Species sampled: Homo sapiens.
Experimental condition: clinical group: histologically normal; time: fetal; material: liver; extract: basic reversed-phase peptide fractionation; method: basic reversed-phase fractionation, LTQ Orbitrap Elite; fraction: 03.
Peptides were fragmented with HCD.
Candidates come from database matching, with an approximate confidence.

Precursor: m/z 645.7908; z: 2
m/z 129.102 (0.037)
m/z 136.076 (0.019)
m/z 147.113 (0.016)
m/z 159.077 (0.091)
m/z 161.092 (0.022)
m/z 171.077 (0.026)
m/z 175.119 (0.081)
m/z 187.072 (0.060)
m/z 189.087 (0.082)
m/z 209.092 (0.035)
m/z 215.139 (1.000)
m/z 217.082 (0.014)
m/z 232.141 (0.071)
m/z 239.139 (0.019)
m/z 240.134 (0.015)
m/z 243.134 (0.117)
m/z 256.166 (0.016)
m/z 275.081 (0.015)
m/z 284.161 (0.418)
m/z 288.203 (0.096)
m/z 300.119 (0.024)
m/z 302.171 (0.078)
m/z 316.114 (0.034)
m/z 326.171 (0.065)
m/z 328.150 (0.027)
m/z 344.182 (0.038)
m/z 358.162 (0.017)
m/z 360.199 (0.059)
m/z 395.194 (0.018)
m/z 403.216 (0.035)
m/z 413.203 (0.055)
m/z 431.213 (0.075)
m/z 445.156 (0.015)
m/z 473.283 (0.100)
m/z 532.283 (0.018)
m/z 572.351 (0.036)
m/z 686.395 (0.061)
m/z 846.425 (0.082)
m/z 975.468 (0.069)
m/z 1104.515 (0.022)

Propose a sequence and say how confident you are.
N(deam)AEEC(cam)NVLQGR (prob. 99%)

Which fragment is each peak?
y(1)	175.119
y(2)	232.141
y(3)	360.199
y(4)	473.283
y(5)	572.351
y(6)	686.395
y(7)	846.425
y(8)	975.468
y(9)	1104.515
b(2)	187.072
b(3)	316.114
b(4)	445.156
a(2)	159.077

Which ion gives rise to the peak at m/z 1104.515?
m/z 1104.515 is due to y(9), that is, the last 9 residues (EECNVLQGR), charge 1+.

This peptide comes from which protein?
Enoyl-CoA delta isomerase 2 (ECI2, O75521), residues 364 to 374.

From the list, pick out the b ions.
b2, b3 and b4.

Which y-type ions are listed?
y1, y2, y3, y4, y5, y6, y7, y8 and y9.